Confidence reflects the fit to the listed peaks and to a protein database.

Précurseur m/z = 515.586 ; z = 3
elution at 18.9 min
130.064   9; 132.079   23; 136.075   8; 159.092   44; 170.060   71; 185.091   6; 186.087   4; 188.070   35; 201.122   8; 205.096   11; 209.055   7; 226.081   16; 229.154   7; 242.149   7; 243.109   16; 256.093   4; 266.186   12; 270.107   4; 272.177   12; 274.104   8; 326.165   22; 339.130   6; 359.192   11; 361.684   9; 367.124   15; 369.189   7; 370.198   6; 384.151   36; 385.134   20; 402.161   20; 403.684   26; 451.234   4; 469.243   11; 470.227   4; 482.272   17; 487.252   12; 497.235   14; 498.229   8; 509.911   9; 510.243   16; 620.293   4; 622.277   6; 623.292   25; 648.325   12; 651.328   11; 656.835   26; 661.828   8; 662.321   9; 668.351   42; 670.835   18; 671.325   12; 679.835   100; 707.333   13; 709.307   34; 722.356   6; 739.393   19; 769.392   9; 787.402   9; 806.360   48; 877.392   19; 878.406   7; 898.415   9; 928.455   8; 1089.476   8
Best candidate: WIRPDAPSRC(cam)TW (confidence 0.99)
Monoisotopic mass: 1543.7354 Da | Matched intensity: 51% | Bonds covered: 8 of 11 | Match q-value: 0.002 | Order not shown by the fragments: P4-D5, R9-T11
Peak identities: 205.10 y1 +W, 622.28 y4 +RC(cam)T, 709.31 y5 +S, 806.36 y6 +P, 403.68 y6 2+, 877.39 y7 +A, 1089.48 y9 +PD, 623.29 y10 2+ +R, 679.84 y11 2+ +I, 668.35 b5, 739.39 b6 +A, 370.20 b6 2+, 670.84 b11 2+, 671.33 y11-NH3 2+, 651.33 b5-NH3, 326.17 b5-NH3 2+, 722.36 b6-NH3, 361.68 b6-NH3 2+, 661.83 b11-H2O 2+, 662.32 b11-NH3 2+, 272.18 a2, 509.91 precursor-NH3 3+, 185.09 int. PS, 369.19 int. RPD, 482.27 int. IRPD, 159.09 imm(W)

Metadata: Cleavage enzyme: chymotrypsin. Mass spectrometer Q Exactive, fragmentation HCD.